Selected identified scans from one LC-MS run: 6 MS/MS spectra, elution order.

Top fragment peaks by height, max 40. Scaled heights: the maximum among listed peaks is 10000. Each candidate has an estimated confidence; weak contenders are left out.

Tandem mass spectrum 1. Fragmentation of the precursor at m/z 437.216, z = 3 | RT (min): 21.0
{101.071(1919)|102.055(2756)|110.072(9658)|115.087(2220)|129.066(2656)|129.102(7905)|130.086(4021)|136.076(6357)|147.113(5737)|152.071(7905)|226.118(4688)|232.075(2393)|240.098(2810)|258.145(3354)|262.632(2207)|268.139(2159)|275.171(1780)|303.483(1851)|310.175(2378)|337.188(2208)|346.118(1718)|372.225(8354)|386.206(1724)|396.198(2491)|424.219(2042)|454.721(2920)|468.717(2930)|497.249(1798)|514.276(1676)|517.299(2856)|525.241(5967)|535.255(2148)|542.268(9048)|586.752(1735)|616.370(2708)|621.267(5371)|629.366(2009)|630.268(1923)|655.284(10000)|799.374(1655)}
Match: QRQEICQNYK 0.99
Chemical formula: C54H88N18O18S
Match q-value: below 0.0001
Precursor neutral mass: 1308.626 Da
Peaks accounted for:
{101.071(1919) a1+|102.055(2756) Imm-E|110.072(9658) unknown|115.087(2220) unknown|129.066(2656) unknown|129.102(7905) y1-H2O+|130.086(4021) y1-NH3+|136.076(6357) Imm-Y|147.113(5737) y1+|152.071(7905) unknown|226.118(4688) unknown|232.075(2393) unknown|240.098(2810) unknown|258.145(3354) unknown|262.632(2207) b4-H2O++|268.139(2159) b2-NH3+|275.171(1780) unknown|303.483(1851) unknown|310.175(2378) y2+|337.188(2208) unknown|346.118(1718) int CQN|372.225(8354) unknown|386.206(1724) unknown|396.198(2491) b3-NH3+|424.219(2042) y3+|454.721(2920) unknown|468.717(2930) unknown|497.249(1798) unknown|514.276(1676) a4+|517.299(2856) unknown|525.241(5967) b4-NH3+|535.255(2148) y4-NH3+|542.268(9048) b4+|586.752(1735) unknown|616.370(2708) unknown|621.267(5371) unknown|629.366(2009) unknown|630.268(1923) unknown|655.284(10000) y5+|799.374(1655) unknown}

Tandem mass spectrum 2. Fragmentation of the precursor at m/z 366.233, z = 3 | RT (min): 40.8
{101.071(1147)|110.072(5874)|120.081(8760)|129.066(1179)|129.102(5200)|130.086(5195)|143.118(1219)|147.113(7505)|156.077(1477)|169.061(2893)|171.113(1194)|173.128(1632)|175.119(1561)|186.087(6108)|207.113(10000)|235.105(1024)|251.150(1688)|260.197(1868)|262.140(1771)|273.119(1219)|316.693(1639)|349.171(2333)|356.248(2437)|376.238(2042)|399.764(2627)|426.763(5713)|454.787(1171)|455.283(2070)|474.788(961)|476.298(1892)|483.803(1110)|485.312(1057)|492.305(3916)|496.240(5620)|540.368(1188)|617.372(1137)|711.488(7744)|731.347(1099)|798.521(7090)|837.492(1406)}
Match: IGQSPVRVLK 0.99
Chemical formula: C49H89N15O13
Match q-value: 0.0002
Protein: Lambda-crystallin homolog (Cryl1, Q99KP3)
Precursor neutral mass: 1095.677 Da
Peaks accounted for:
{101.071(1147) Imm-Q|110.072(5874) unknown|120.081(8760) unknown|129.066(1179) unknown|129.102(5200) y1-H2O+|130.086(5195) y1-NH3+|143.118(1219) a2+|147.113(7505) y1+|156.077(1477) unknown|169.061(2893) unknown|171.113(1194) b2+|173.128(1632) unknown|175.119(1561) unknown|186.087(6108) unknown|207.113(10000) unknown|235.105(1024) unknown|251.150(1688) unknown|260.197(1868) y2+|262.140(1771) unknown|273.119(1219) int GQS|316.693(1639) unknown|349.171(2333) unknown|356.248(2437) y6++|376.238(2042) unknown|399.764(2627) y7++|426.763(5713) unknown|454.787(1171) y8-H2O++|455.283(2070) y8-NH3++|474.788(961) unknown|476.298(1892) unknown|483.803(1110) unknown|485.312(1057) unknown|492.305(3916) y9++|496.240(5620) unknown|540.368(1188) unknown|617.372(1137) unknown|711.488(7744) y6+|731.347(1099) unknown|798.521(7090) y7+|837.492(1406) b8+}

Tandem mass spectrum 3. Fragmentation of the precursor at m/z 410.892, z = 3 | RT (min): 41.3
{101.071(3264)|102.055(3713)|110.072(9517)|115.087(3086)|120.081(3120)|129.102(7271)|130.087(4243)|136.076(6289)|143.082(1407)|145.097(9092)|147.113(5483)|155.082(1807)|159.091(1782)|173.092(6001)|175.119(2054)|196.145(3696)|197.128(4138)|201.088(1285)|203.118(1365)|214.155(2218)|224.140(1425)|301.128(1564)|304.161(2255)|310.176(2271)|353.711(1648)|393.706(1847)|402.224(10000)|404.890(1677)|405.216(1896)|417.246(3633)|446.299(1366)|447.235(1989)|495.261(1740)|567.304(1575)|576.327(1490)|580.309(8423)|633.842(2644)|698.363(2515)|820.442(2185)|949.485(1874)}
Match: QIWRIEGSNK 0.90
Chemical formula: C54H87N17O16
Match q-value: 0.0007
Protein: Gelsolin (Gsn, P13020)
Precursor neutral mass: 1229.654 Da
Peaks accounted for:
{101.071(3264) a1+|102.055(3713) Imm-E|110.072(9517) unknown|115.087(3086) unknown|120.081(3120) unknown|129.102(7271) y1-H2O+|130.087(4243) y1-NH3+|136.076(6289) unknown|143.082(1407) unknown|145.097(9092) unknown|147.113(5483) y1+|155.082(1807) unknown|159.091(1782) Imm-W|173.092(6001) unknown|175.119(2054) unknown|196.145(3696) unknown|197.128(4138) unknown|201.088(1285) unknown|203.118(1365) unknown|214.155(2218) a2+|224.140(1425) b2-H2O+|301.128(1564) unknown|304.161(2255) unknown|310.176(2271) unknown|353.711(1648) unknown|393.706(1847) y7-NH3++|402.224(10000) y7++|404.890(1677) precursor-H2O+++|405.216(1896) y4+|417.246(3633) unknown|446.299(1366) unknown|447.235(1989) unknown|495.261(1740) y8++|567.304(1575) b4-NH3+|576.327(1490) unknown|580.309(8423) unknown|633.842(2644) unknown|698.363(2515) unknown|820.442(2185) unknown|949.485(1874) unknown}

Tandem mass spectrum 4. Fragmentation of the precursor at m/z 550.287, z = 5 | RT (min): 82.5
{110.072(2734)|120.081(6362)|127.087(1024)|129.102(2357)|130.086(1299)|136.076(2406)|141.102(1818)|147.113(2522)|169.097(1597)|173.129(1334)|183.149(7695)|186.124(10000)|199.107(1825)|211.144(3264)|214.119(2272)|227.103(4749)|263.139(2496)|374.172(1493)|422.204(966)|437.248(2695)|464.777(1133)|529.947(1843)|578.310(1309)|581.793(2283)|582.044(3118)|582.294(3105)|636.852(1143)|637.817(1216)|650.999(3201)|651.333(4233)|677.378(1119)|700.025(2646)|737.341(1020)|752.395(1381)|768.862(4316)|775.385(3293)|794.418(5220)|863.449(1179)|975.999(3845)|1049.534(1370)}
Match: NVPLPEFPEHPFQEEHLRQLYK 0.90
Chemical formula: C128H187N33O35
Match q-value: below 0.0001
Protein: Insulin-degrading enzyme (Ide, Q9JHR7)
Precursor neutral mass: 2746.399 Da
Peaks accounted for:
{110.072(2734) Imm-H|120.081(6362) Imm-F|127.087(1024) unknown|129.102(2357) y1-H2O+|130.086(1299) y1-NH3+|136.076(2406) Imm-Y|141.102(1818) unknown|147.113(2522) y1+|169.097(1597) unknown|173.129(1334) unknown|183.149(7695) int PL-CO|186.124(10000) a2+|199.107(1825) int PE-CO|211.144(3264) int PL|214.119(2272) b2+|227.103(4749) int PE|263.139(2496) unknown|374.172(1493) int PEF|422.204(966) unknown|437.248(2695) unknown|464.777(1133) unknown|529.947(1843) y12+++|578.310(1309) unknown|581.793(2283) unknown|582.044(3118) unknown|582.294(3105) unknown|636.852(1143) unknown|637.817(1216) unknown|650.999(3201) y15+++|651.333(4233) y15+++ iso1|677.378(1119) unknown|700.025(2646) y16+++|737.341(1020) unknown|752.395(1381) unknown|768.862(4316) unknown|775.385(3293) y18+++|794.418(5220) y12++|863.449(1179) unknown|975.999(3845) y15++|1049.534(1370) y16++}

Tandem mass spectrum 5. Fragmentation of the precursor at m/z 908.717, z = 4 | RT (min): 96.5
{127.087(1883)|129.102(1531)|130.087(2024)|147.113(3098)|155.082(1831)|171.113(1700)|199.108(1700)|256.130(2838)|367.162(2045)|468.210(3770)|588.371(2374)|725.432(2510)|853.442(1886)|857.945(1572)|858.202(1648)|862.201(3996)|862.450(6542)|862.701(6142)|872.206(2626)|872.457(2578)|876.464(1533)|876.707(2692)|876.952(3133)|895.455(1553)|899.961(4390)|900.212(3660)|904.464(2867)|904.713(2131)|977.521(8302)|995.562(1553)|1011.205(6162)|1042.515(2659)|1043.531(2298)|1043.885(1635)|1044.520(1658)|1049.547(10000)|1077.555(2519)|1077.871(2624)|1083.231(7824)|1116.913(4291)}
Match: [Acetyl]-SGPTTDTPAAIQICRIMRPDDANVAGNVHGGTILK 0.90
Chemical formula: C153H255N47O51S2
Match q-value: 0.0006
Precursor neutral mass: 3630.839 Da
Peaks accounted for:
{127.087(1883) int GP-CO|129.102(1531) y1-H2O+|130.087(2024) y1-NH3+|147.113(3098) y1+|155.082(1831) int GP|171.113(1700) int VA|199.108(1700) int PT|256.130(2838) a3+|367.162(2045) b4-H2O+|468.210(3770) b5-H2O+|588.371(2374) y6+|725.432(2510) y7+|853.442(1886) unknown|857.945(1572) unknown|858.202(1648) unknown|862.201(3996) y33++++|862.450(6542) y33++++ iso1|862.701(6142) y33++++ iso2|872.206(2626) unknown|872.457(2578) unknown|876.464(1533) unknown|876.707(2692) unknown|876.952(3133) unknown|895.455(1553) unknown|899.961(4390) unknown|900.212(3660) unknown|904.464(2867) precursor-NH3++++|904.713(2131) precursor-NH3++++ iso1|977.521(8302) y28+++|995.562(1553) y10+|1011.205(6162) y29+++|1042.515(2659) unknown|1043.531(2298) unknown|1043.885(1635) unknown|1044.520(1658) unknown|1049.547(10000) y30+++|1077.555(2519) unknown|1077.871(2624) unknown|1083.231(7824) y31+++|1116.913(4291) y32+++}

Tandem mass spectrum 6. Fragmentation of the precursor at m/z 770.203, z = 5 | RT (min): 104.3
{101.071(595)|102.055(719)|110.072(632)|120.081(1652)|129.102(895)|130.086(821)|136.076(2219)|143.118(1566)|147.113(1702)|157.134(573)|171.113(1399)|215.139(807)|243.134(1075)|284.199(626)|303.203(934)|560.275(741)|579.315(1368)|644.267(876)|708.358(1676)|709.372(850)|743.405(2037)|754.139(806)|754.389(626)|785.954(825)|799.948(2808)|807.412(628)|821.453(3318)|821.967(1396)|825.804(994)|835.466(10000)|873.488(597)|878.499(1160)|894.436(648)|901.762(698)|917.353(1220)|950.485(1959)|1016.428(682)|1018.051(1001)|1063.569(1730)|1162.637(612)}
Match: IMLPPRNRGSVTYIAPPGNYDASDVVLELEFEGVK 0.90
Chemical formula: C173H272N44O53S
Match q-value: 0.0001
Protein: V-type proton ATPase catalytic subunit A (Atp6v1a, P50516)
Precursor neutral mass: 3845.979 Da
Peaks accounted for:
{101.071(595) unknown|102.055(719) Imm-E|110.072(632) unknown|120.081(1652) Imm-F|129.102(895) y1-H2O+|130.086(821) y1-NH3+|136.076(2219) Imm-Y|143.118(1566) unknown|147.113(1702) y1+|157.134(573) unknown|171.113(1399) unknown|215.139(807) int LE-CO|243.134(1075) int LE|284.199(626) unknown|303.203(934) y3+|560.275(741) unknown|579.315(1368) y5+|644.267(876) int PPGNYD|708.358(1676) y6+|709.372(850) unknown|743.405(2037) b13++|754.139(806) unknown|754.389(626) unknown|785.954(825) unknown|799.948(2808) b14++|807.412(628) unknown|821.453(3318) unknown|821.967(1396) unknown|825.804(994) unknown|835.466(10000) b15++|873.488(597) unknown|878.499(1160) unknown|894.436(648) unknown|901.762(698) unknown|917.353(1220) unknown|950.485(1959) y8+|1016.428(682) unknown|1018.051(1001) b19++|1063.569(1730) y9+|1162.637(612) y10+}

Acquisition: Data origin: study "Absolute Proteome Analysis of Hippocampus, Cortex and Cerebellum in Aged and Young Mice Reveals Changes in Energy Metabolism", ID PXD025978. Organism: Mus musculus. Sample details: strain: C57BL/10J; extract: SDS lysate, MED FASP LysC and trypsin digest. Peptides were generated by digestion with trypsin. Run on Q Exactive HF, fragmented with HCD.